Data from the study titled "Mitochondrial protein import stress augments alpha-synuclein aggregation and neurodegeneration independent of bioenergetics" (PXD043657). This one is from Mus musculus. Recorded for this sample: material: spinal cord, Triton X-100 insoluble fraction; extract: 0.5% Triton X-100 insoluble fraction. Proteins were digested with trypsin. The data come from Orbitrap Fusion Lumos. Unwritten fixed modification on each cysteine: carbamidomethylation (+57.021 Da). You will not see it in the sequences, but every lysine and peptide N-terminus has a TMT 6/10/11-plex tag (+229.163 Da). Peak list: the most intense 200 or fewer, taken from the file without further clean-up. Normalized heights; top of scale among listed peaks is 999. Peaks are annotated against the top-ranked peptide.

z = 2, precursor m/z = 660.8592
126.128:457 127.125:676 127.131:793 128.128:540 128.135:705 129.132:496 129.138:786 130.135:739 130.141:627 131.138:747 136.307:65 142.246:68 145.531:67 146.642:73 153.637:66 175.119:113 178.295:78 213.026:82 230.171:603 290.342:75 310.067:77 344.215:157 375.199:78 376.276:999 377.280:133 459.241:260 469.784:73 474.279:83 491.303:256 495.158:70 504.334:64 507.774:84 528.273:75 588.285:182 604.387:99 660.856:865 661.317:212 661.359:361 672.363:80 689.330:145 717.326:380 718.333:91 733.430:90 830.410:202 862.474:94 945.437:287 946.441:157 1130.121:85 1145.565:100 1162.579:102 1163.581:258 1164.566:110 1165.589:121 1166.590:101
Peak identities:
  376.276 y1
  491.303 y2
  604.387 y3
  733.430 y4
  862.474 y5
  344.215 b1
  459.241 b2
  588.285 b3
  717.326 b4
  830.410 b5
  945.437 b6
  474.279 y2-NH3
  689.330 a4
  660.856 precursor++
  230.171 cleaved tag
  126.128 tag reporter
  127.125 tag reporter
  127.131 tag reporter
  128.128 tag reporter
  128.135 tag reporter
  129.132 tag reporter
  129.138 tag reporter
  130.135 tag reporter
  130.141 tag reporter
  131.138 tag reporter
  377.280 y1 13C
  661.359 precursor++ 13C
  718.333 b4 13C
  946.441 b6 13C
Match: NDEELN(deam)K
Chance of being right: 99%
Runners-up: none
Modifications: deamidation on N6
Formula: C50[13C]8H95N11[15N]2O21
Theoretical neutral mass: 1319.6975 Da
Mass error: +4.8 ppm
Matched intensity: 83%
Backbone bonds with an ion: 6 of 6
Measured neutral mass: 1319.704 Da
Order not fixed by the main ion series: none